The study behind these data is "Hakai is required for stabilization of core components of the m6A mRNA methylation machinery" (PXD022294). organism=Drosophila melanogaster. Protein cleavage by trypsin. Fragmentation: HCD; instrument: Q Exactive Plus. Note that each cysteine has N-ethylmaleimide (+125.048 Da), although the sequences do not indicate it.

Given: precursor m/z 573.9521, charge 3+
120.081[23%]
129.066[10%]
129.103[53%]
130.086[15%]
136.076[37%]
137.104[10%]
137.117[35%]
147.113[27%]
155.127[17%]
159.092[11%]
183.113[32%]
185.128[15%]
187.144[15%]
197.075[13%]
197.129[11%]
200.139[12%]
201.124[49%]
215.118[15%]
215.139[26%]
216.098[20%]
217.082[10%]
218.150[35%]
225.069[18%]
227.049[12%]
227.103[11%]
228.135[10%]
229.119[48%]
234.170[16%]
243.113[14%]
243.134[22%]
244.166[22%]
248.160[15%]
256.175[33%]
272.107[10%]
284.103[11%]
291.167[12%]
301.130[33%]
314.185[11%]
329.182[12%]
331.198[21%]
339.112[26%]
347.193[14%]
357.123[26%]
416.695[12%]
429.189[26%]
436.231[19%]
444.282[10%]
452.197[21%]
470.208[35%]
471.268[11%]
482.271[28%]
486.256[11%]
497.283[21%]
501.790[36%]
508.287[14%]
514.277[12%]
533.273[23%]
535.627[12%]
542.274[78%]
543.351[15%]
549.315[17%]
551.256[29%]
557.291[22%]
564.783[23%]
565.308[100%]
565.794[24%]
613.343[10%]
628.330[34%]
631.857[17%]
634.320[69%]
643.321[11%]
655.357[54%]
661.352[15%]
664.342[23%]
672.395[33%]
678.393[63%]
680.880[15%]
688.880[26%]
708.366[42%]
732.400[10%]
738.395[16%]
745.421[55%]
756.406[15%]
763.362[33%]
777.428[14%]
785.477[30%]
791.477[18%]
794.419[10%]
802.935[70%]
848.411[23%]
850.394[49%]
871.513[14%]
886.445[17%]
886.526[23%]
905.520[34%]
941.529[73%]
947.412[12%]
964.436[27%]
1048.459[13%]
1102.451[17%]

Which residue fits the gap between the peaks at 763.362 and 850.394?
The separation is 87.032, consistent with serine (S) at residue mass 87.032.

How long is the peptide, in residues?
15 amino acid residues.

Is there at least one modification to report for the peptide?
No, none to report.

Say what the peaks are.
147.11 y1 +K; 218.15 y2 +A; 347.19 y3 +E; 533.27 y4 +W; 634.32 y5 +T; 763.36 y6 +E; 850.39 y7 +S; 964.44 y8 +N; 301.13 b2 +YH; 429.19 b4 +GA; 542.27 b5 +I; 655.36 b6 +L; 756.41 b7 +T; 129.10 y1-H2O; 130.09 y1-NH3; 200.14 y2-H2O; 201.12 y2-NH3; 329.18 y3-H2O; 416.70 y7-H2O(2+); 947.41 y8-NH3; 1048.46 y9-NH3; 738.40 b7-H2O; 514.28 a5; 136.08 immonium Y; 159.09 immonium W

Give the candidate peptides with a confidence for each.
YHGAILTNSETWEAK
How sure: 0.99

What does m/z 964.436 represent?
The signal at m/z 964.436 is annotated y8: the last 8 residues (NSETWEAK), charge 1+.